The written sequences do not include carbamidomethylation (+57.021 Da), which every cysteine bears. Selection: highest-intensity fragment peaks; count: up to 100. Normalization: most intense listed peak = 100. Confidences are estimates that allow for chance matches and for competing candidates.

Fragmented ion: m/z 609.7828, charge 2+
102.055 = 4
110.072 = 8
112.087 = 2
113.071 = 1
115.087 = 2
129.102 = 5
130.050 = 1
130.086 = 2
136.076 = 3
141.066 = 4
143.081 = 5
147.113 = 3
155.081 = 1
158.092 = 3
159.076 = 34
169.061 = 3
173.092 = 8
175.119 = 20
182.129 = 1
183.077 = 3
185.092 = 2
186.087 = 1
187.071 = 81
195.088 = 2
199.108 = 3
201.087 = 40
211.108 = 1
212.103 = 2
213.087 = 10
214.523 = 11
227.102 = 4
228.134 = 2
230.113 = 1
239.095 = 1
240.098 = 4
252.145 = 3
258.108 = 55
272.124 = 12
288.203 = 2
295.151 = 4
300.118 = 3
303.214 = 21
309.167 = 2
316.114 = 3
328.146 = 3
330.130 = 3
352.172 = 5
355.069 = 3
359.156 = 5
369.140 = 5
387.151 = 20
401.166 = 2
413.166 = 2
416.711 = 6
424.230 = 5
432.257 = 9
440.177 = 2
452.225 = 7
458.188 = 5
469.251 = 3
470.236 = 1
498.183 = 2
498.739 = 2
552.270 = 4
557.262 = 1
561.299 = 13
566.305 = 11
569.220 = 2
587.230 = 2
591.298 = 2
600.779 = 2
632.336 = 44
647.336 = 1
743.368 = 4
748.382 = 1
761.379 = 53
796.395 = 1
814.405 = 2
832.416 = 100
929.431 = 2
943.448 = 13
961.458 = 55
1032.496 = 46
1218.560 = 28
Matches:
- DAAEAEAEEKR (prob. 99%)
Modifications: none
Elemental formula: C48H79N15O22
Calculated monoisotopic mass: 1217.5524 Da
Precursor error: -1.1 ppm
Matched intensity: 84%
Cleavages seen: 10 of 10
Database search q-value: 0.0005
Stretches of unproven order: none
Ions assigned:
175.119: y1
303.214: y2
432.257: y3
561.299: y4
632.336: y5
761.379: y6
832.416: y7
416.711: y7^2+
961.458: y8
1032.496: y9
552.270: y10^2+
187.071: b2
258.108: b3
387.151: b4
458.188: b5
587.230: b6
158.092: y1-NH3
743.368: y6-H2O
814.405: y7-H2O
943.448: y8-H2O
169.061: b2-H2O
240.098: b3-H2O
369.140: b4-H2O
440.177: b5-H2O
569.220: b6-H2O
159.076: a2
230.113: a3
359.156: a4
600.779: precursor-H2O^2+
1218.560: precursor
115.087: AA-CO internal
143.081: AA internal
173.092: AE-CO internal
183.077: AE-H2O internal
201.087: AE internal
272.124: AAE internal
330.130: EAE internal
401.166: AEAE internal
102.055: imm(E)
112.087: imm(R-NH3)

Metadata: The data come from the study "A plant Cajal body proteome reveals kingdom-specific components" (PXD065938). organism=Nicotiana benthamiana. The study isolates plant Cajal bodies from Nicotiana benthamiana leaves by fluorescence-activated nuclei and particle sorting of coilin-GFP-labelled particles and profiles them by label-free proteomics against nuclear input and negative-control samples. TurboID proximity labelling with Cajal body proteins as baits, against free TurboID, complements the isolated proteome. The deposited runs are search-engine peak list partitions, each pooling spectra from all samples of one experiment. Experimental condition: material: leaf; extract: streptavidin-enriched biotinylated proteins; treatment: biotin labelling; method: Q Exactive HF, top7; pooled peak list. Protease for the digest: trypsin. The peak lists were processed by MaxQuant, which moves fragments of known charge to their 1+ m/z.